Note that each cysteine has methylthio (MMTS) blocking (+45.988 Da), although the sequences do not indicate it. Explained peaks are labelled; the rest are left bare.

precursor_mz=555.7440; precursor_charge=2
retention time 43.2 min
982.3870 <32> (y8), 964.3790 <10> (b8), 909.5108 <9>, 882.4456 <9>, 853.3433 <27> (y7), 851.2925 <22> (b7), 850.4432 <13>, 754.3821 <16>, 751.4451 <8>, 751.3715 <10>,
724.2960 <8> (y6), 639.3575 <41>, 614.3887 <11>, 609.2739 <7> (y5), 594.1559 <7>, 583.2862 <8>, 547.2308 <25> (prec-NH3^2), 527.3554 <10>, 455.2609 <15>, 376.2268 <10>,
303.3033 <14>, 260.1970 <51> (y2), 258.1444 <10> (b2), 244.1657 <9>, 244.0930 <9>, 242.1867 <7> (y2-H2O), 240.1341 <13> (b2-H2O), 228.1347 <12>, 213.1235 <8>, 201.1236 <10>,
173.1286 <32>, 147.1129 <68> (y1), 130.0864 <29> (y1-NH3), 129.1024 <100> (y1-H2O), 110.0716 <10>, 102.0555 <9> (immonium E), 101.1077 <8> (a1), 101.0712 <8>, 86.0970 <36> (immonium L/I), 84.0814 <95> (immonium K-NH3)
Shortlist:
  KEEDCAELK: 99%
Modified residues: only the fixed ones
Formula: C44H75N11O18S2
Share of listed intensity explained: 67%
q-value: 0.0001
Protein: Kinesin-like protein KIF20B (Kif20b, Q80WE4)
Protein positions: 1234-1242
Likely also present: SLGTHSPAVLK, charge 2, m/z 555.32; its peaks: b2 201.12, y5 527.36, b6 583.29, y6 614.39, b8 751.37, y7 751.45, b9 850.44, y9 909.51

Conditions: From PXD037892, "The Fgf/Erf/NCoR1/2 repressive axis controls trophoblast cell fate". The sample derives from Mus musculus. Cleaved with trypsin. The spectra were recorded with HCD fragmentation.